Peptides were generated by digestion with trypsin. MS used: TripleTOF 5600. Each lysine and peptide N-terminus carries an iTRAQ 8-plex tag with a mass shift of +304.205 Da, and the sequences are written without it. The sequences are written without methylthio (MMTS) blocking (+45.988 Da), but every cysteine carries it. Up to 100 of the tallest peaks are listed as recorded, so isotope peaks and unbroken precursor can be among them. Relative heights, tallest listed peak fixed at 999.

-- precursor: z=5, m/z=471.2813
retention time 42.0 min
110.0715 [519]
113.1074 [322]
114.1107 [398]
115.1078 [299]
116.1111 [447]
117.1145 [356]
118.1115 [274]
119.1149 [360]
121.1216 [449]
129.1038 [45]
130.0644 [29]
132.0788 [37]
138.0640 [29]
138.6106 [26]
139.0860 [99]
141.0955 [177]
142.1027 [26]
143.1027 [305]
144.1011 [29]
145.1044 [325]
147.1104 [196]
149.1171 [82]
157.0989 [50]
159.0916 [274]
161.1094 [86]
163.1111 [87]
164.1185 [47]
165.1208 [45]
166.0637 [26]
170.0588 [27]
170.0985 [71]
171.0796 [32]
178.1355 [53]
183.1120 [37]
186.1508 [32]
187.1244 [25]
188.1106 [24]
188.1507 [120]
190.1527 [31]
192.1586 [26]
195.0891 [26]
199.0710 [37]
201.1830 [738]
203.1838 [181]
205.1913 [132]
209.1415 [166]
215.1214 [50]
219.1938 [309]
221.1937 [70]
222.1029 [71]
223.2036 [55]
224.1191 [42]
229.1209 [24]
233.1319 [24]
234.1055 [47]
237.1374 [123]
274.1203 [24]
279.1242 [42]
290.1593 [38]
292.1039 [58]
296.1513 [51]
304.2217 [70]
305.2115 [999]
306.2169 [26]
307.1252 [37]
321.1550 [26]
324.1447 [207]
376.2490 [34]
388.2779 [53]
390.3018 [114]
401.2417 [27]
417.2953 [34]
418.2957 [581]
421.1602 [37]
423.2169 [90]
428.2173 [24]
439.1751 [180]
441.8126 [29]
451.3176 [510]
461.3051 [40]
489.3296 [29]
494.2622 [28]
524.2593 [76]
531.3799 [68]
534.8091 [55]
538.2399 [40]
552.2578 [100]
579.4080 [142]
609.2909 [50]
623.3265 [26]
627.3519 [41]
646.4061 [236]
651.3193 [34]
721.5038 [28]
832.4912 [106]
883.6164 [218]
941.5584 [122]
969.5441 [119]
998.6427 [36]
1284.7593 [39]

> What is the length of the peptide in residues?
It has 12 residues.

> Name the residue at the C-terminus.
K = lysine.

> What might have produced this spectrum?
#1 ILDWHVANTDKK | confident, 99%

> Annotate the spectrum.
cleaved tag 305.2115, b1 418.2957, immonium H 110.0715, y1 451.3176, reporter ion 121.1216, reporter ion 116.1111, reporter ion 114.1107, reporter ion 119.1149, reporter ion 117.1145, reporter ion 113.1074, reporter ion 115.1078, immonium W 159.0916, reporter ion 118.1115, b3 646.4061, y2 883.6164, b5 969.5441, a1 390.3018, b4 832.4912, LDWH internal 552.2578, b2 531.3799, b6(2+) 534.8091, b8(2+) 627.3519, DWHV internal 538.2399, y6 1284.7593, y3 998.6427, cleaved tag 13C 306.2169